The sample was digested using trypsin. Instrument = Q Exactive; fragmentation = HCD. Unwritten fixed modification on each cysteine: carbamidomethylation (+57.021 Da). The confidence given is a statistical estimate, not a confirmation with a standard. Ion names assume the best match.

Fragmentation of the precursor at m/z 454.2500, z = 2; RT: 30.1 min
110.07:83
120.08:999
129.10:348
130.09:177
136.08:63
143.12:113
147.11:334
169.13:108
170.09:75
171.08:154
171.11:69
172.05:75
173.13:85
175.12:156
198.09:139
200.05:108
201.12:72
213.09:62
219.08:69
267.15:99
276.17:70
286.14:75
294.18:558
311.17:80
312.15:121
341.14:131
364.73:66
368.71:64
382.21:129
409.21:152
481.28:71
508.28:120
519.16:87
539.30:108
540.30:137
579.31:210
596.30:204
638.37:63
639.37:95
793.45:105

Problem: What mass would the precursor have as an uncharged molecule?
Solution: Computed: 906.485 Da. Method: (m/z − 1.00728) × 2.

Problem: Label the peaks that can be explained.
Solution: y1 +K at 147.11, y2 +F at 294.18, y3 +D at 409.21, y4 +V at 508.28, y5 +A at 579.31, y1-H2O at 129.10, y1-NH3 at 130.09, y2-H2O at 276.17, b2-H2O at 198.09, b3-H2O at 311.17, b3-NH3 at 312.15, b4-H2O at 382.21, b5-H2O at 481.28, b6-H2O at 596.30, int AV-CO at 143.12, int AV at 171.11, int SL-CO at 173.13, int SL at 201.12, int AVD at 286.14, immonium F at 120.08

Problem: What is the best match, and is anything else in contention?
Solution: {"QSLAVDFK": "high, 99%"}

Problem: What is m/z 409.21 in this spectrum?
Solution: m/z: 409.21 | Ion: y3 | Description: the last 3 residues (DFK), charge 1+

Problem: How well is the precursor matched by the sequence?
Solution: The expected m/z is 454.2478, making the error +4.8 ppm.